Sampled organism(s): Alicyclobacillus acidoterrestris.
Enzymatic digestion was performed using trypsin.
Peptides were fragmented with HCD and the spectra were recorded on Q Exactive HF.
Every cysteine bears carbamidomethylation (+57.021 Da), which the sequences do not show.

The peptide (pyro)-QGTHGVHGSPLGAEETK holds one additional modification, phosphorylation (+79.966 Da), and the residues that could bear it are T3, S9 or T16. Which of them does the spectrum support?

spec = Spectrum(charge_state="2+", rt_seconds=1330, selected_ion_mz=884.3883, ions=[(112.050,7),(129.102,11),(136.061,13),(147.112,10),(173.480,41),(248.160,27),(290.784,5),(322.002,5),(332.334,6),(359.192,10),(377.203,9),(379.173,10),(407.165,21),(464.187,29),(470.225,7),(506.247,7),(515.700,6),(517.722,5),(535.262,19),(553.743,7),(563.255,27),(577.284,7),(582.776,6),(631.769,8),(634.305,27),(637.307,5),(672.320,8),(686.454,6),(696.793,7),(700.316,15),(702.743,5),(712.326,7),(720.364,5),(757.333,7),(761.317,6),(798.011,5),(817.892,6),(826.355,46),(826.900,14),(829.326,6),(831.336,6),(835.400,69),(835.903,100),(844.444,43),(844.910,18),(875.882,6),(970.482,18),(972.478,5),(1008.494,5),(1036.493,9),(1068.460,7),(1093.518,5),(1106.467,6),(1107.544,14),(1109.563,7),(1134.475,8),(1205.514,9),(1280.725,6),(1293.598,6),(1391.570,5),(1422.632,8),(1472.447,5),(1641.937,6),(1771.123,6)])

The fragment evidence, b4+ at 407.165, b5+ at 464.187 and b6+ at 563.255, agrees with S9 but not with T3. Evidence: y2+ at 248.160, y6+ at 634.305 and y8+ at 844.444. Fits S9. Does not fit T16. The modification is placed on S9, which gives (pyro)-QGTHGVHGS(ph)PLGAEETK.

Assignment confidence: very high, 99%
Fragment ions: 129.102 y1-H2O+, 147.112 y1+, 248.160 y2+, 359.192 y3-H2O+, 377.203 y3+, 379.173 b8++, 407.165 b4+, 464.187 b5+, 506.247 y4+, 535.262 a6+, 563.255 b6+, 577.284 y5+, 582.776 b13-H3PO4++, 631.769 b13++, 634.305 y6+, 672.320 a7+, 700.316 b7+, 757.333 b8+, 826.355 b9-H3PO4+, 835.400 precursor-H3PO4++, 835.903 precursor-H3PO4++ iso1, 844.444 y8+, 875.882 precursor-NH3++, 970.482 y10-H3PO4+, 1036.493 b11-H3PO4+, 1068.460 y10+, 1093.518 b12-H3PO4+, 1107.544 y11-H3PO4+, 1134.475 b11+, 1205.514 y11+, 1293.598 b14-H3PO4+, 1391.570 b14+, 1422.632 b15-H3PO4+